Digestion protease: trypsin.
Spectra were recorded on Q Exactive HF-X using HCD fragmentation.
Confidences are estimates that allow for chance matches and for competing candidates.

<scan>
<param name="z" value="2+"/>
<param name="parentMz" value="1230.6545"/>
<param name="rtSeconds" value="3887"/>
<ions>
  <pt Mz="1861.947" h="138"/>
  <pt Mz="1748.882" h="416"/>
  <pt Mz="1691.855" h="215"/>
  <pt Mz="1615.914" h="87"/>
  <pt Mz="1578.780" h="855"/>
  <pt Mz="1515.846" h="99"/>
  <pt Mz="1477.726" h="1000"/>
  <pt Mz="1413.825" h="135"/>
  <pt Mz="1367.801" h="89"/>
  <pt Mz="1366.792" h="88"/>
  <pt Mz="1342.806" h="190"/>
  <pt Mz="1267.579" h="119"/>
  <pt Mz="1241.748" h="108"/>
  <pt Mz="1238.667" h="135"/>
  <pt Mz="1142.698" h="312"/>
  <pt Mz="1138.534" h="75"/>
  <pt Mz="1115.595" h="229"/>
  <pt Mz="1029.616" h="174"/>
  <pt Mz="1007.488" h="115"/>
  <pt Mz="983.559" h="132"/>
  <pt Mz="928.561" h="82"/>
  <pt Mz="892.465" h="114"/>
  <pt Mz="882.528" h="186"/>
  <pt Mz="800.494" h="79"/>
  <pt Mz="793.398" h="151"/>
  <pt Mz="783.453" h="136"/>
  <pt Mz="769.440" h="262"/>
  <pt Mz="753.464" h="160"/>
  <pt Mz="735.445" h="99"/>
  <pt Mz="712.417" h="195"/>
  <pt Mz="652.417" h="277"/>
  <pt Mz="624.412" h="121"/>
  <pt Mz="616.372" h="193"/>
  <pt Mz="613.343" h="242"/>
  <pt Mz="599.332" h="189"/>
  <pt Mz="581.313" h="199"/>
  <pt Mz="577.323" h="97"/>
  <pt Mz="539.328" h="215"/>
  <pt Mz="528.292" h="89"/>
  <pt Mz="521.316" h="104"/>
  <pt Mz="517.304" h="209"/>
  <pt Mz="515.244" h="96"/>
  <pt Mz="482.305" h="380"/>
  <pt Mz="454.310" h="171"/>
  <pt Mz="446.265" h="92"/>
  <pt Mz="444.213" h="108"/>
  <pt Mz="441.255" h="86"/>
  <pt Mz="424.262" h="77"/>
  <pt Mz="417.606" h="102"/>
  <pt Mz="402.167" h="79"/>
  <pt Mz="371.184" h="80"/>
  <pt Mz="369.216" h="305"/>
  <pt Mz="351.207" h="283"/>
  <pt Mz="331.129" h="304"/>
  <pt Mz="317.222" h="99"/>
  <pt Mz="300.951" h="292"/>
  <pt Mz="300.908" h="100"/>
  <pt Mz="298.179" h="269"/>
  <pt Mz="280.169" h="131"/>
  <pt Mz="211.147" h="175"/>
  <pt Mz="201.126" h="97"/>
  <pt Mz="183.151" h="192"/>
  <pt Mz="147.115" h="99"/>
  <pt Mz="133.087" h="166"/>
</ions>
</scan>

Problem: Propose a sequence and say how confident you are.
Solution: MVPLSALGITPIEMDVTDETSIK
Probability correct: 0.99

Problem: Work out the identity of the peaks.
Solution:
147.115,y1
183.151,internal PL-CO
201.126,internal LS
211.147,internal PL
280.169,internal PLS-H2O
298.179,internal PLS
369.216,internal PLSA
441.255,b4
482.305,internal PLSAL
528.292,b5
539.328,internal PLSALG
577.323,y5
581.313,b6-H2O
599.332,b6
712.417,b7
769.440,b8
793.398,y7
882.528,b9
892.465,y8
983.559,b10
1007.488,y9
1115.595,y21 2+
1138.534,y10
1267.579,y11
1477.726,y13
1578.780,y14
1691.855,y15
1748.882,y16
1861.947,y17

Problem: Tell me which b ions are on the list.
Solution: b4, b5, b6, b7, b8, b9 and b10.

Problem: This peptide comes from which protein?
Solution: Oxidoreductase (KII88_00475, A0AB35FXA2, Leuconostoc gelidum), residues 41 to 63.

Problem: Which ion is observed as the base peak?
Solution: m/z 1477.726 is identified as y13, representing the last 13 residues (PIEMDVTDETSIK), charge 1+.